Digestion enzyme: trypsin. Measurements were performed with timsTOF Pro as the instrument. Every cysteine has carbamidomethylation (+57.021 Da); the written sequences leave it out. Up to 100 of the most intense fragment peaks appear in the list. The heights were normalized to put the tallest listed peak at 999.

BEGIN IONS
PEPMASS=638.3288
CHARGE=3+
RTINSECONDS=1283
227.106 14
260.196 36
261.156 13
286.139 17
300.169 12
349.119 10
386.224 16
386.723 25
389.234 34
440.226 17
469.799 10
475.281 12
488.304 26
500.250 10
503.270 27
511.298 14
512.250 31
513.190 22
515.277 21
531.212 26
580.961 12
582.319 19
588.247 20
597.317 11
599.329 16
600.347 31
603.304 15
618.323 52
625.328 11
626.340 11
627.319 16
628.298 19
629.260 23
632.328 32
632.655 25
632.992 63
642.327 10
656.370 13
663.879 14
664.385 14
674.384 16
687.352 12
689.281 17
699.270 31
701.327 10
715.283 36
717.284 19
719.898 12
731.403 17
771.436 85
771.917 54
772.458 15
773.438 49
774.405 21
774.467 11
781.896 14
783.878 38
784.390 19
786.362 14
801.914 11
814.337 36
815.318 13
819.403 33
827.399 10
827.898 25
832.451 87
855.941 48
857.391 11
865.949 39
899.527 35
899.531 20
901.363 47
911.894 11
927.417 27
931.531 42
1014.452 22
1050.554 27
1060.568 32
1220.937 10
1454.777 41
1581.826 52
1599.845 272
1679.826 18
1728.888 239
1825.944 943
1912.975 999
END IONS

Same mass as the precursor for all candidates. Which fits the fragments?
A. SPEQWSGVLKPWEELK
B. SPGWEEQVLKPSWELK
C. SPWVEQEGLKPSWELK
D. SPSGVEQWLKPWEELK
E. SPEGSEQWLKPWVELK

Best fit: E
Looking at matched b and y ions, we get 6 for A, 6 for B, 6 for C, 5 for D and 16 for E.

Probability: 0.99
Explained peaks:
260.196 y2
389.234 y3
488.304 y4
674.384 y5
771.436 y6
386.224 y6^2
899.531 y7
663.879 y10^2
771.917 y12^2
1599.845 y13
1728.888 y14
1825.944 y15
715.283 b7
901.363 b8
1014.452 b9
827.399 b14^2
656.370 y5-H2O
1581.826 y13-H2O
855.941 y14-H2O^2
286.139 a3
632.328 precursor-H2O^3
632.655 precursor-NH3^3
1912.975 precursor
300.169 int(WL)
511.298 int(KPWV)
512.250 int(PWVE)
625.328 int(PWVEL)
664.385 y10^2 iso1